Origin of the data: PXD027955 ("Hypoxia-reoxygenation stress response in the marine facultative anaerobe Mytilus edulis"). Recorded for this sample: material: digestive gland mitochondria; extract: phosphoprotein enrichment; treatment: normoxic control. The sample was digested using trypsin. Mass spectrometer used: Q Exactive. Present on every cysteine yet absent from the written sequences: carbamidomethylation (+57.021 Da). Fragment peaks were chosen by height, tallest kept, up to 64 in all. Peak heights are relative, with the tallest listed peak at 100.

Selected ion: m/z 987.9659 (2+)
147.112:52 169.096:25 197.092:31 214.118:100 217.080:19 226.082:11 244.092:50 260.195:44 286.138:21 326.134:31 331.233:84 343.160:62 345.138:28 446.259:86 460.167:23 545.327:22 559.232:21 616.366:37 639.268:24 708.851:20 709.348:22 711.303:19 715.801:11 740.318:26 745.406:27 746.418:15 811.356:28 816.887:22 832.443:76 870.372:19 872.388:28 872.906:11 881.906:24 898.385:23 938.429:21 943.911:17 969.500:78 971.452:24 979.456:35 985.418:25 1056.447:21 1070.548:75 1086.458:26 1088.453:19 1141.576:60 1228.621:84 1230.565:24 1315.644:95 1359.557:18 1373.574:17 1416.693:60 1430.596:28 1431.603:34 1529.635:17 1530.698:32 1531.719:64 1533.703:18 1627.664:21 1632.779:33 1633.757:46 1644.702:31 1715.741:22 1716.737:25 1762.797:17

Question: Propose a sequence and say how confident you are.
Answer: VNETDTSSATHSEAVDALK, probability 99%

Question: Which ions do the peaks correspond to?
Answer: 147.11 y1 | 260.20 y2 | 331.23 y3 | 446.26 y4 | 545.33 y5 | 616.37 y6 | 745.41 y7 | 832.44 y8 | 969.50 y9 | 1070.55 y10 | 1141.58 y11 | 1228.62 y12 | 1315.64 y13 | 1416.69 y14 | 708.85 y14++ | 1531.72 y15 | 1632.78 y16 | 816.89 y16++ | 938.43 y18++ | 214.12 b2 | 343.16 b3 | 559.23 b5 | 1359.56 b13 | 1430.60 b14 | 715.80 b14++ | 1644.70 b16 | 1715.74 b17 | 872.91 y17-NH3++ | 197.09 b2-NH3 | 326.13 b3-NH3 | 1627.66 b16-NH3 | 979.46 precursor-NH3++ | 217.08 internal TD | 226.08 internal NE-H2O | 244.09 internal NE | 286.14 internal AVD | 345.14 internal NET | 460.17 internal NETD | 709.35 y14++ M+1 | 1431.60 b14 M+1 | 1716.74 b17 M+1

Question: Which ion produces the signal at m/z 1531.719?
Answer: Peak m/z 1531.719 -> y15: the last 15 residues (DTSSATHSEAVDALK), charge 1+.

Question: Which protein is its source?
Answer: DLG1 (MEDL_20733, A0A8S3RHZ5), residues 237 to 255.

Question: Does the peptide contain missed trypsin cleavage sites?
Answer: Count: 0.

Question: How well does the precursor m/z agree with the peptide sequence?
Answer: Compared with the calculated m/z (987.9662), the error amounts to -0.3 ppm.